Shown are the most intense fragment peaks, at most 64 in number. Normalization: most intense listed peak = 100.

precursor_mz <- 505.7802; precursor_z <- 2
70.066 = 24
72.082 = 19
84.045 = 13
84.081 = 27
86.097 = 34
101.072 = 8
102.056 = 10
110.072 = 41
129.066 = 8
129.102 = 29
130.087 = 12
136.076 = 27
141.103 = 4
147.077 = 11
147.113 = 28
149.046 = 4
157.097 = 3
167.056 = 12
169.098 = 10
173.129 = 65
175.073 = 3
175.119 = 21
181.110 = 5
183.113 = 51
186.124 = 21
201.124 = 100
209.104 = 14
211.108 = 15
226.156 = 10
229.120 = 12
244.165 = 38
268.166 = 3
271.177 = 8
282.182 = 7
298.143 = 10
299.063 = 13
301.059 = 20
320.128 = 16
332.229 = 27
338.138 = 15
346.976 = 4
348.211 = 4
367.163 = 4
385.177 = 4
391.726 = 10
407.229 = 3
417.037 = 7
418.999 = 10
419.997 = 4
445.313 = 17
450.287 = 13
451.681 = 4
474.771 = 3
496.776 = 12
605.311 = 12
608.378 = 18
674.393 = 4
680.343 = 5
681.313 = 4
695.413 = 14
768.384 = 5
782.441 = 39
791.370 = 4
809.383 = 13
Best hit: EVSSYIK(cam)K 0.90
Modified residues: carbamidomethylation on K7 | Formula: C45H75N11O15 | Mass error: +1.4 ppm | Matched intensity: 50% | Bonds covered: 6 of 7 | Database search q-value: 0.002 | Precursor neutral mass: 1009.546 Da | Residues the ladder does not order: E1-V2
Explained peaks:
72.082	imm V
84.045	imm E-H2O
84.081	imm K-NH3
86.097	imm L/I
102.056	a1
129.102	y1-H2O
130.087	y1-NH3
136.076	imm Y
147.077	int SS-CO
147.113	y1
175.073	int SS
201.124	a2
211.108	b2-H2O
229.120	b2
298.143	b3-H2O
332.229	y2
338.138	int SSY
348.211	y5²⁺
385.177	b4-H2O
391.726	y6²⁺
445.313	y3
496.776	p-H2O²⁺
608.378	y4
695.413	y5
782.441	y6

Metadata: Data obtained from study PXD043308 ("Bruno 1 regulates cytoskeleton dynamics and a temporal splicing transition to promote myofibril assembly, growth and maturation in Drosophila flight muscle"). The sample was sourced from Drosophila melanogaster. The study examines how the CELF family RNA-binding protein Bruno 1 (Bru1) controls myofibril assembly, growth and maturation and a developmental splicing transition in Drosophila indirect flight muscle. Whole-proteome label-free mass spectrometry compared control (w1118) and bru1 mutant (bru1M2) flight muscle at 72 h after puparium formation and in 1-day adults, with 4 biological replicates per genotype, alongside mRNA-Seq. Sample conditions: material: flight muscle. Digestion protease: trypsin. Instrument: Q Exactive HF (fragmentation by HCD).